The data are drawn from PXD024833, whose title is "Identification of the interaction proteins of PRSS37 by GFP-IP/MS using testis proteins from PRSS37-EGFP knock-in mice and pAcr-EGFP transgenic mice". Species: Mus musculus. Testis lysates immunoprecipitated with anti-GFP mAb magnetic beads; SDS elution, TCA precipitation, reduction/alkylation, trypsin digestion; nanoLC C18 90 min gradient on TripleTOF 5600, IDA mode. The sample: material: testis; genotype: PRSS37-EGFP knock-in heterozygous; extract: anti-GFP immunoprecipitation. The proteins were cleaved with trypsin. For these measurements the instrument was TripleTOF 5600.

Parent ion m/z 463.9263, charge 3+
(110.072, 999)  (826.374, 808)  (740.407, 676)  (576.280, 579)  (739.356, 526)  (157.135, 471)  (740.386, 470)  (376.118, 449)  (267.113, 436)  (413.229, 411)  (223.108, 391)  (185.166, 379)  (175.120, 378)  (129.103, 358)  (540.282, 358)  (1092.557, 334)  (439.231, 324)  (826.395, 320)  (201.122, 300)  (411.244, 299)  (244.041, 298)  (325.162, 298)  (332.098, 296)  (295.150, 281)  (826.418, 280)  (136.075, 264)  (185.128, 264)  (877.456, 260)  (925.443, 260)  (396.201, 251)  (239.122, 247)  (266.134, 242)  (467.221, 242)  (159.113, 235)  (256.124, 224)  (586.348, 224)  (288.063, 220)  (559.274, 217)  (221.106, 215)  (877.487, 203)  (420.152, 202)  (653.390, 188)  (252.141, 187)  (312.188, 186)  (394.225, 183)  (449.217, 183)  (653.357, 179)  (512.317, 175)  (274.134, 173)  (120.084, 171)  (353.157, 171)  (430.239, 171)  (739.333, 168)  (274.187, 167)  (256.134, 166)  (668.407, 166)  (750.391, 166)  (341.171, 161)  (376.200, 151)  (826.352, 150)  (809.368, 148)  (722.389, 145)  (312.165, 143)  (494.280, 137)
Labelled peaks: 110.07 (Imm-H), 740.41 (y6), 157.14 (a2), 175.12 (y1), 540.28 (y4), 1092.56 (y10), 439.23 (y7(2+)), 411.24 (y3), 185.13 (b2), 877.46 (y7), 467.22 (internal HSLE), 394.23 (y3-17), 353.16 (internal SGAH), 274.19 (y2), 722.39 (y6-18)
Best candidate: ALISGAHSLEHVR
Match probability: 99%
PTMs: none
Theoretical neutral mass: 1388.7524 Da
Bond coverage: 8 of 12
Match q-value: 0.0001
Source protein: Tudor domain-containing protein 6 (Tdrd6, P61407)
Measured neutral mass: 1388.757 Da